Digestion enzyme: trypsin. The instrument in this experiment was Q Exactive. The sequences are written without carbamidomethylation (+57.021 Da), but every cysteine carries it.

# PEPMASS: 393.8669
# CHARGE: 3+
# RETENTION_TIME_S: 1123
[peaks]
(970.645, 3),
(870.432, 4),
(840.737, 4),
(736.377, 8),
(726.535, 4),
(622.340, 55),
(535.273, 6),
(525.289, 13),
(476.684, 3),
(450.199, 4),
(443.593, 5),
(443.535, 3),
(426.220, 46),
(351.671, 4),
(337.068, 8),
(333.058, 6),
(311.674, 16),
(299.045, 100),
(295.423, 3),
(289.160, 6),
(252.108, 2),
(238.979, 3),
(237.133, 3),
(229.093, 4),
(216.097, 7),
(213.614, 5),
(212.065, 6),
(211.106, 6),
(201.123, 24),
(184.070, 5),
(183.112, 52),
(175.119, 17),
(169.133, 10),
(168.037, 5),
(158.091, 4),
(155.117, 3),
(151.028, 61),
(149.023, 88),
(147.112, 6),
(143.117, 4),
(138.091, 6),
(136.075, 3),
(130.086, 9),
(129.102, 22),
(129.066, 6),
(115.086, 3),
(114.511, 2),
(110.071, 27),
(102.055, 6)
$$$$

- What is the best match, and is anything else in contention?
  EVTNNPVHNR, secure

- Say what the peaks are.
  y(1) (175.119), y(2) (289.160), y(3) (426.220), y(3)++ (213.614), y(4) (525.289), y(5) (622.340), y(5)++ (311.674), y(6) (736.377), y(1)-NH3 (158.091), b(2)-H2O (211.106), a(1) (102.055), a(2) (201.123), imm(H) (110.071)